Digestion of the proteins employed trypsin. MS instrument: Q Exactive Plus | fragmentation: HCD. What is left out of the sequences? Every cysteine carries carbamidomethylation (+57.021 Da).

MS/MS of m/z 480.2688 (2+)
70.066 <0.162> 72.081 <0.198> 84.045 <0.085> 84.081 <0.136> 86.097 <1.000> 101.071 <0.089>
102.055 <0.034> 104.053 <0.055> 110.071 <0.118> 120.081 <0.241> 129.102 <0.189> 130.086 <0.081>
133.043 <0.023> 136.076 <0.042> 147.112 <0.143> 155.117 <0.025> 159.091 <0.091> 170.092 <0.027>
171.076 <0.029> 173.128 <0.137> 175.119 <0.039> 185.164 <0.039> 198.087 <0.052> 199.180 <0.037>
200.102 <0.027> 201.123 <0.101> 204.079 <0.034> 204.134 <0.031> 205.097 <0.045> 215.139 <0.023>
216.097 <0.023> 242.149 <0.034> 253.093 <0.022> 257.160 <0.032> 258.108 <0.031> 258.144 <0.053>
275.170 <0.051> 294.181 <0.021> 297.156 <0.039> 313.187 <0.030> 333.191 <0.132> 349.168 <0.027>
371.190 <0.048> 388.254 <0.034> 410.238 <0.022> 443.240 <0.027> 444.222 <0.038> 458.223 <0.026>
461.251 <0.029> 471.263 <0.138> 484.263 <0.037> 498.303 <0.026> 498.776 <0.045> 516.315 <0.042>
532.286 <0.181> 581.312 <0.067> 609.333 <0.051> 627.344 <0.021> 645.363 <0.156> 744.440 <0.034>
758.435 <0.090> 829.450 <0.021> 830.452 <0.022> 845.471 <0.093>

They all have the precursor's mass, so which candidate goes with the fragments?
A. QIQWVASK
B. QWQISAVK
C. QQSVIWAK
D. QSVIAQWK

D, that is, QSVIAQWK. Matched b and y ions stand at 2 for A, 1 for B, 1 for C and 8 for D.

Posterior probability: 99%
Explained peaks: 72.081 is immonium V, 84.045 is immonium Q-NH3, 84.081 is immonium K-NH3, 86.097 is immonium L/I, 101.071 is a1, 129.102 is y1-H2O, 130.086 is y1-NH3, 147.112 is y1, 159.091 is immonium W, 198.087 is b2-H2O, 200.102 is AQ internal, 216.097 is b2, 297.156 is b3-H2O, 313.187 is IAQ internal, 333.191 is y2, 410.238 is b4-H2O, 443.240 is y3-H2O, 444.222 is y3-NH3, 461.251 is y3, 471.263 is parent-H2O 2+, 532.286 is y4, 609.333 is b6-H2O, 627.344 is b6, 645.363 is y5, 744.440 is y6
Likely also present: LSLEQIQK, charge 2, m/z 479.78; its peaks: 201.123 is b2, 275.170 is y2, 388.254 is y3, 516.315 is y4, 758.435 is y6, 845.471 is y7